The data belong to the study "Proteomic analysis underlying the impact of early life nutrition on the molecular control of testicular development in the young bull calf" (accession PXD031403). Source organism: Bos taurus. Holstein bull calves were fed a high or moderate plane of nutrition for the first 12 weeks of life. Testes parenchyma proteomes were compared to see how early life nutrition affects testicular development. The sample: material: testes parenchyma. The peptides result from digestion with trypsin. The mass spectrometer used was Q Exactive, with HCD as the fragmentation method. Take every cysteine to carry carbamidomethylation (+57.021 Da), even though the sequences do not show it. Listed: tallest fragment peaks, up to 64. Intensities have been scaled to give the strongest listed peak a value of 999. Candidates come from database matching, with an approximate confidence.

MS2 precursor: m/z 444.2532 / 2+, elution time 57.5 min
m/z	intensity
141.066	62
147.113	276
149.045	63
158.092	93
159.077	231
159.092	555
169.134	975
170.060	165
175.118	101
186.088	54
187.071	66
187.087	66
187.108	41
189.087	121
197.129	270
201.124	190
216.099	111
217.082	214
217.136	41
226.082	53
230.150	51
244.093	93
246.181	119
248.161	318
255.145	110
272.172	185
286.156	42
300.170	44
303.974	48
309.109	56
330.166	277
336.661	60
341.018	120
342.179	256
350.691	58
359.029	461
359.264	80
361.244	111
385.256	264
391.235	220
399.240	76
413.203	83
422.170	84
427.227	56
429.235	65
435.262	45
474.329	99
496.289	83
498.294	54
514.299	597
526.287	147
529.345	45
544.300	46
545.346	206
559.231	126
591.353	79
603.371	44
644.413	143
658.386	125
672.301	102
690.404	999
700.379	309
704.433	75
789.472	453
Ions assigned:
147.113 → y1
246.181 → y2
359.264 → y3
545.346 → y4
644.413 → y5
244.093 → b2
226.082 → b2-H2O
216.099 → a2
159.092 → imm W
Candidate: NEVWLVK
Reliability: 0.98
Runners-up: none in contention
Precursor mass error: +0.7 ppm
Explained intensity: 15%
Bonds covered: 5 of 6
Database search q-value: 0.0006
Precursor neutral mass: 886.492 Da